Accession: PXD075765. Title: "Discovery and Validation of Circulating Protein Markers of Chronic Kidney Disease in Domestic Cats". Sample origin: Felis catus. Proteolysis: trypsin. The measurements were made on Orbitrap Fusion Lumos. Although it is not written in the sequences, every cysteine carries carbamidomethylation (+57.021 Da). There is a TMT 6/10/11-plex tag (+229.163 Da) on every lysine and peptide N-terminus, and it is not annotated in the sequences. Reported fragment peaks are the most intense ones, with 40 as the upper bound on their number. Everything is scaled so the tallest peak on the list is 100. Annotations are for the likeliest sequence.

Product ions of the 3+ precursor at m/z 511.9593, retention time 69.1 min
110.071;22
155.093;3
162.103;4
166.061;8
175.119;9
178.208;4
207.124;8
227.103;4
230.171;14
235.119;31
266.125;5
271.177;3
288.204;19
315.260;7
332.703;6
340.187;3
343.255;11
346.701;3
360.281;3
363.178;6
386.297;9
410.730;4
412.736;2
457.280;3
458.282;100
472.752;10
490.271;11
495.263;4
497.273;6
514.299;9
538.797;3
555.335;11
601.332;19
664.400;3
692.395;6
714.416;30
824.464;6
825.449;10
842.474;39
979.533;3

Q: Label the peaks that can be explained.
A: 110.071 = Imm-H; 175.119 = y1; 207.124 = internal PH-CO; 227.103 = internal PE; 230.171 = cleaved tag; 235.119 = internal PH; 266.125 = internal HQ; 271.177 = y2-NH3; 288.204 = y2; 315.260 = a1; 340.187 = internal PEL; 343.255 = b1; 346.701 = b4++; 363.178 = internal PHQ; 410.730 = b5++; 412.736 = y7-H2O++; 458.282 = b2; 490.271 = y8++; 497.273 = y4-NH3; 514.299 = y4; 538.797 = y9++; 555.335 = b3; 601.332 = y5; 664.400 = a4; 692.395 = b4; 714.416 = y6; 824.464 = y7-H2O; 825.449 = y7-NH3; 842.474 = y7; 979.533 = y8

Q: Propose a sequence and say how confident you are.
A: LDPHQLSPELR (prob. 99%)